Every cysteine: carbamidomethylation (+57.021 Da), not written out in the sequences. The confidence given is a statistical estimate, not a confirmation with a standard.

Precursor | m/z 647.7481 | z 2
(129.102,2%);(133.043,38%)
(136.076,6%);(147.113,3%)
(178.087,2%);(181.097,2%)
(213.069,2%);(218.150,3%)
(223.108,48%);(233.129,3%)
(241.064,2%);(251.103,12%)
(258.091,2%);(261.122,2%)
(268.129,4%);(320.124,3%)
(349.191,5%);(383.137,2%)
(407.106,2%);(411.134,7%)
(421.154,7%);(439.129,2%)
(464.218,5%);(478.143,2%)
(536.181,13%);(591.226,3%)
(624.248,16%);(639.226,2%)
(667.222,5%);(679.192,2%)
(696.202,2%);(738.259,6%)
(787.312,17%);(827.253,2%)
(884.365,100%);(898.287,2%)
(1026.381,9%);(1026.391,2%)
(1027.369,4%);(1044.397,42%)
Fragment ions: y7 at 884.365; a2 at 223.108; y8 at 1044.397; imm(C(cam)) at 133.043; y6 at 787.312; y5 at 624.248; PYCD internal at 536.181; b2 at 251.103; y8-H2O at 1026.381; YCP internal at 421.154; b3 at 411.134; PYCDMA internal at 738.259; imm(Y) at 136.076; y3 at 349.191; y4 at 464.218; PYCDM internal at 667.222; y8-NH3 at 1027.369; y1 at 147.113; PY-CO internal at 233.129; y2 at 218.150; PY internal at 261.122; CDMA internal at 478.143; CDM internal at 407.106; y1-H2O at 129.102; YCD internal at 439.129; a3 at 383.137; CP internal at 258.091
Top hit: SYCPYCDMAK
Conf.: almost certain, 99%
PTMs: only the fixed ones; Chemical formula: C54H79N13O18S3; Precursor mass error: -0.9 ppm; Explained intensity: 93%; Precursor neutral mass: 1293.482 Da; Order taken from the database: S1-Y2

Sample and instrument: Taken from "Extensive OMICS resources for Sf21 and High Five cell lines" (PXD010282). The study covers Spodoptera frugiperda and Trichoplusia ni. Sample details: strain: High Five; material: cells; extract: tryptic peptides, high pH reversed-phase prefractionated; method: MaxQuant Andromeda peak list, HCD FTMS. Proteolysis: trypsin. Fragment peaks have been charge-reduced to 1+ wherever their charge could be determined.